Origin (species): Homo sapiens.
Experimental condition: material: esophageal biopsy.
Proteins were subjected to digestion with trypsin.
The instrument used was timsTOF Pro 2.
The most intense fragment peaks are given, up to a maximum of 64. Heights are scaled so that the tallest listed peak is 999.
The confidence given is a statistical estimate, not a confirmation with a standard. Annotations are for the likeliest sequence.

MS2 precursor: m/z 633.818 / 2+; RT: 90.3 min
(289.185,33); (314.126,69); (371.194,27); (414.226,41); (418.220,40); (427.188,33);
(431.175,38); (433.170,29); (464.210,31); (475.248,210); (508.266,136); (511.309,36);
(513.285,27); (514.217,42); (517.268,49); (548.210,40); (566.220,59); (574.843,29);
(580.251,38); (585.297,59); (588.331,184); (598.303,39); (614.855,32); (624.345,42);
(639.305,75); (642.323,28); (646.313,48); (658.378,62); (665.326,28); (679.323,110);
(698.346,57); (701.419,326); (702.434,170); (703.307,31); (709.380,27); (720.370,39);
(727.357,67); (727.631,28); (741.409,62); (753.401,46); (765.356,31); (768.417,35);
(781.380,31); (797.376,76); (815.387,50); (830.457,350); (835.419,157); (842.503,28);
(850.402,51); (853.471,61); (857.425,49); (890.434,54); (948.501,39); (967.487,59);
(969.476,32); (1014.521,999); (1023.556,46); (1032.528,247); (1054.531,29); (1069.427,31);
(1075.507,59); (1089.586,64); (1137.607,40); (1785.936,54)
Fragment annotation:
- 289.185: y3
- 475.248: y5
- 588.331: y6
- 701.419: y7
- 830.457: y8
- 1032.528: y9
- 566.220: b4
- 1014.521: y9-H2O
- 548.210: b4-H2O
Peptide candidates:
* SFW(+15.99)ELIGEAAK, 90%
Mods: oxidation on W3
Formula: C59H87N13O18
Theoretical neutral mass: 1265.6292 Da
Bond coverage: 6 of 10
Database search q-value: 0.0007
Observed mass: 1265.621 Da
Order taken from the database: S1-F2, G7-E8, A9-K11